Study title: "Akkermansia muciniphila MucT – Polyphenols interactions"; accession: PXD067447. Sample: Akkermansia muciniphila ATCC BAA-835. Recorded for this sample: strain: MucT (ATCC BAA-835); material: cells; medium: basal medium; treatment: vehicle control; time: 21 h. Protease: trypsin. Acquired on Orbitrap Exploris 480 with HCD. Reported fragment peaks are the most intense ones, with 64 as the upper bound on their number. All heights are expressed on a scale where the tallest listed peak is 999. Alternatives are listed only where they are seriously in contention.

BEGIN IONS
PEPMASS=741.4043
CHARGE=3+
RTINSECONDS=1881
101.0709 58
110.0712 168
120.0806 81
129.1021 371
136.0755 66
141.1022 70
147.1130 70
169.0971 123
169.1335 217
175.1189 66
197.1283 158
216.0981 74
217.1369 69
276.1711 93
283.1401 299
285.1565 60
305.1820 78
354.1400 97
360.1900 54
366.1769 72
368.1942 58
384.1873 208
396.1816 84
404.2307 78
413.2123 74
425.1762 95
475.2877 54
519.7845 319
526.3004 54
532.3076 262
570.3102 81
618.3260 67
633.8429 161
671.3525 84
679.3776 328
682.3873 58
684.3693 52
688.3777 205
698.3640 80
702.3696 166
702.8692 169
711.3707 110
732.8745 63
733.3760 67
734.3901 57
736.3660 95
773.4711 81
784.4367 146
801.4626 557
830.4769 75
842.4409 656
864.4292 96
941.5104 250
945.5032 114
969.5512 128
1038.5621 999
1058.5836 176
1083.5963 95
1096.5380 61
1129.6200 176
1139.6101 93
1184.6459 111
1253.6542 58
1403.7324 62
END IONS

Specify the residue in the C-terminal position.
Lysine, i.e. K.

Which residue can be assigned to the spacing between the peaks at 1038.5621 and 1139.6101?
Observed 101.0480, residue mass 101.0477, matched to threonine (T).

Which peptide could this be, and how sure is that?
FKQQGVIPANTPVYFGGLSAK
Assignment confidence: 99%
Also possible: -

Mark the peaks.
147.1130 -> y1, 305.1820 -> y3, 475.2877 -> y5, 532.3076 -> y6, 679.3776 -> y7, 842.4409 -> y8, 941.5104 -> y9, 1038.5621 -> y10, 519.7845 -> y10++, 1139.6101 -> y11, 570.3102 -> y11++, 1253.6542 -> y12, 711.3707 -> y14++, 276.1711 -> b2, 404.2307 -> b3, 688.3777 -> b6, 801.4626 -> b7, 969.5512 -> b9, 1083.5963 -> b10, 1184.6459 -> b11, 129.1021 -> y1-H2O, 413.2123 -> y8-NH3++, 618.3260 -> y12-H2O++, 1403.7324 -> y14-H2O, 702.3696 -> y14-H2O++, 671.3525 -> b6-NH3, 784.4367 -> b7-NH3, 773.4711 -> a7, 141.1022 -> PA-CO internal, 169.0971 -> PA internal, 169.1335 -> PV-CO internal, 197.1283 -> PV internal, 216.0981 -> NT internal, 283.1401 -> PAN internal, 285.1565 -> QGV internal, 360.1900 -> PVY internal, 384.1873 -> PANT internal, 101.0709 -> imm(Q), 120.0806 -> imm(F), 136.0755 -> imm(Y), 702.8692 -> y14-H2O++ isotope

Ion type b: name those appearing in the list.
b2, b3, b6, b7, b9, b10 and b11.